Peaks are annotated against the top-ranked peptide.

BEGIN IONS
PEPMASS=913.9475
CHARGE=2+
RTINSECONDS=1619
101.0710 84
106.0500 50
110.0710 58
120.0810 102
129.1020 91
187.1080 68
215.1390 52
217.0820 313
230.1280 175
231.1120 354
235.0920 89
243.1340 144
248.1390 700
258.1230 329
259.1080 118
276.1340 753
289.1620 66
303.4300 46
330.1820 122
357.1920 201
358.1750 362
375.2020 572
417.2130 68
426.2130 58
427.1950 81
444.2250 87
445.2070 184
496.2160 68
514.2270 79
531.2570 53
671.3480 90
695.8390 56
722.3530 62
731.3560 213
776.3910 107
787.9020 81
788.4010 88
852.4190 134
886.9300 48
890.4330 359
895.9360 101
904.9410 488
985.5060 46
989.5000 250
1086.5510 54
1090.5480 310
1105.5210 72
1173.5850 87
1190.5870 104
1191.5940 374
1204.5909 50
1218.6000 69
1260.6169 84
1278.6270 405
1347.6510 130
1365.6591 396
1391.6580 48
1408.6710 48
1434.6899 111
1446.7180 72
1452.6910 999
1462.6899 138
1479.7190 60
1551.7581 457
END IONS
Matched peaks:
ion	m/z
y1+	106.0500
y2+	235.0920
y8+	776.3910
y9+	890.4330
y10+	989.5000
y11+	1090.5480
y12+	1191.5940
y13+	1278.6270
y14+	1365.6591
y15+	1452.6910
y16+	1551.7581
b2+	276.1340
b3+	375.2020
b14+	1408.6710
b15+	1479.7190
y2-H2O+	217.0820
y12-H2O+	1173.5850
y13-H2O+	1260.6169
y14-H2O+	1347.6510
y15-H2O+	1434.6899
b2-H2O+	258.1230
b2-NH3+	259.1080
b3-H2O+	357.1920
b3-NH3+	358.1750
b4-H2O+	444.2250
b4-NH3+	445.2070
b5-H2O+	531.2570
b11-NH3+	1190.5870
b14-NH3+	1391.6580
b14-H2O++	695.8390
b15-NH3+	1462.6899
b15-H2O++	731.3560
b16-H2O++	787.9020
b17-H2O++	852.4190
a1+	101.0710
a2+	248.1390
precursor-H2O++	904.9410
internal VS	187.1080
internal IE-CO	215.1390
internal IE	243.1340
F immonium	120.0810
b16-H2O++ iso1	788.4010
Top hit: QFVSSSTTVNRGGSAIES (near certain, 99%)
Modifications: none; Chemical formula: C75H123N23O30; Error: -0.1 ppm; Share of listed intensity explained: 84%; Bond coverage: 13 of 17; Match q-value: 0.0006; Specificity: one end was not made by the enzyme

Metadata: Cleaved with trypsin. Data were collected on Q Exactive HF-X.